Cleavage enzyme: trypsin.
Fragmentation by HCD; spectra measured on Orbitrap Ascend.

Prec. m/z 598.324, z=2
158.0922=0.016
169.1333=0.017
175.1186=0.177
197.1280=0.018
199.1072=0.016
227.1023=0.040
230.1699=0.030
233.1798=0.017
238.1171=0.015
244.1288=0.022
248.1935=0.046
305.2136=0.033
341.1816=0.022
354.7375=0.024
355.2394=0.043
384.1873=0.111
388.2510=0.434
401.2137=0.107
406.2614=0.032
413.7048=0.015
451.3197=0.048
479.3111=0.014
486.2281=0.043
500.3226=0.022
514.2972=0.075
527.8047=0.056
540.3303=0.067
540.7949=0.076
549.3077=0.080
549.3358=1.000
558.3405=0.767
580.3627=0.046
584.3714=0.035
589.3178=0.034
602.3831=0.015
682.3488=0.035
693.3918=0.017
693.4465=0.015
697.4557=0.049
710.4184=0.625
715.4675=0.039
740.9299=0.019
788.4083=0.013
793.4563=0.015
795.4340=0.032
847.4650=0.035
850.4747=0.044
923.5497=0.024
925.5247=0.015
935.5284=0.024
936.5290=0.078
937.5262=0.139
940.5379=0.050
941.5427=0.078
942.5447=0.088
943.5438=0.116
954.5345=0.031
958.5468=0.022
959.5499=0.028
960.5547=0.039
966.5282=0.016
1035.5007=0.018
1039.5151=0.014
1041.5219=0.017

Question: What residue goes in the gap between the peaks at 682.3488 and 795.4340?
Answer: A difference of 113.0852 is observed; it matches leucine or isoleucine (L/I), residue mass 113.0841.

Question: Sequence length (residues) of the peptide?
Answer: The peptide has 7 residues.

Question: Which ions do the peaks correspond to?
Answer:
* 158.0922 = y1-NH3
* 169.1333 = internal-PV-CO
* 175.1186 = y1
* 197.1280 = internal-PV
* 199.1072 = internal-PE-CO
* 227.1023 = internal-PE
* 305.2136 = tag ion
* 384.1873 = y3-NH3
* 401.2137 = y3
* 486.2281 = b1
* 514.2972 = y4
* 549.3358 = p-H3PO4²⁺
* 584.3714 = b3-H3PO4
* 589.3178 = p-H2O²⁺
* 682.3488 = b3
* 693.3918 = y6-NH3
* 697.4557 = b4-H3PO4
* 710.4184 = y6
* 795.4340 = b4
* 923.5497 = b6-H3PO4

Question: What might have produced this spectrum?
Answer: [TMTpro]-T[Phospho]PVLPER
Est. probability: 0.98